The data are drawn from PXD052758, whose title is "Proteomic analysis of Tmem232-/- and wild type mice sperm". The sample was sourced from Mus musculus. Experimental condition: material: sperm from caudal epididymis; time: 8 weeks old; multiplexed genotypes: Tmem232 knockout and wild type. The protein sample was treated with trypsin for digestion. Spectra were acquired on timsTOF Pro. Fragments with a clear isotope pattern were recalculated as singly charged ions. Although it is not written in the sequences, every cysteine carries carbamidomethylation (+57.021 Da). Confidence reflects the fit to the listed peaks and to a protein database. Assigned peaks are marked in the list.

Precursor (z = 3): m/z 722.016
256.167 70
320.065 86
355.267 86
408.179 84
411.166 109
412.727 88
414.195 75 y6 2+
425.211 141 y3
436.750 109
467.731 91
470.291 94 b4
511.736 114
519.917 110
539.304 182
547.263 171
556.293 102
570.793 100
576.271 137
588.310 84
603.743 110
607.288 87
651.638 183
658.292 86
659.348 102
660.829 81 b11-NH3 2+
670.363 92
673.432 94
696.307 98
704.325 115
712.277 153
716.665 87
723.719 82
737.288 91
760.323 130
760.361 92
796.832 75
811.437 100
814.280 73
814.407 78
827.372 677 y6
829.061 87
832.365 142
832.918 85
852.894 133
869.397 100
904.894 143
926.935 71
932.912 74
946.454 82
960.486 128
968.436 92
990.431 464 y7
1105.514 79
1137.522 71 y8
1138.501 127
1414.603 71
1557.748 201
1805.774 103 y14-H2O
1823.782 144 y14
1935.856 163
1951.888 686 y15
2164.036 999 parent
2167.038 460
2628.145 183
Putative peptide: LVKEDKDAQFYCELSYR [90%]
Modified residues: only the fixed ones
Elemental formula: C96H146N24O31S
Explained intensity: 37%
Bond coverage: 7 of 16
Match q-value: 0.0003
Protein's organism: Mus musculus
Observed mass: 2163.026 Da